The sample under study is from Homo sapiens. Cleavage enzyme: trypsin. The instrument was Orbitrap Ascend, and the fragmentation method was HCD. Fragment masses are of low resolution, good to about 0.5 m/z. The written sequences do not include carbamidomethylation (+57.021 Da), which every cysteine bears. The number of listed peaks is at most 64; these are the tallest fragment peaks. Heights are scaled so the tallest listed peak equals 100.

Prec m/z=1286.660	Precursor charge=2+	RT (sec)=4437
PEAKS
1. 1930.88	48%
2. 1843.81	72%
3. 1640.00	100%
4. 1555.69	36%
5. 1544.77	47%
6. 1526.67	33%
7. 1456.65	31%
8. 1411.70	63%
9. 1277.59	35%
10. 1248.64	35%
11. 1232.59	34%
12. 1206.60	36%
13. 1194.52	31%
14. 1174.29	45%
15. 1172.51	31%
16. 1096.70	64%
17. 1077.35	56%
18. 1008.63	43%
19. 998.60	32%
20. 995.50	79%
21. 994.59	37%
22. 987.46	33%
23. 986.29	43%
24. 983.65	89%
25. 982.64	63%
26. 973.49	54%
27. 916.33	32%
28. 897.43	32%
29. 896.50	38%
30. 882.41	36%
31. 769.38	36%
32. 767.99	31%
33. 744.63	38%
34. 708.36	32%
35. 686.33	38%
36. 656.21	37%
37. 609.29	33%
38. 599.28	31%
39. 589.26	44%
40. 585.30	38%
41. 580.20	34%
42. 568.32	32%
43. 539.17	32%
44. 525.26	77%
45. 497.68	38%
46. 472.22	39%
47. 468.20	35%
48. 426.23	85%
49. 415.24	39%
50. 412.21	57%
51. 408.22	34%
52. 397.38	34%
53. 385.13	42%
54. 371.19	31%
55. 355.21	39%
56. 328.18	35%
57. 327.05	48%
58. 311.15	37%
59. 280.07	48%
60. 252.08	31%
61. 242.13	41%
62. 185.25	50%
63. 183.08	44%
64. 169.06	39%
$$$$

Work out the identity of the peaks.
y1 at 185.25; y2 at 242.13; y4 at 426.23; y5 at 525.26; y7 at 769.38; y8 at 882.41; y9 at 983.65; y10 at 1096.70; y12 at 1411.70; y13 at 1526.67; y14 at 1640.00; y16 at 1843.81; y17 at 1930.88; b4 at 415.24; parent-H2O²⁺ at 1277.59

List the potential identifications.
LTTVLNSGFLDEWLTLEDVPSGR(+10)
Estimated probability: 99%
Lower-ranked matches: none found

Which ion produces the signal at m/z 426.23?
The peak at m/z 426.23 is y4: the last 4 residues (PSGR), charge 1+.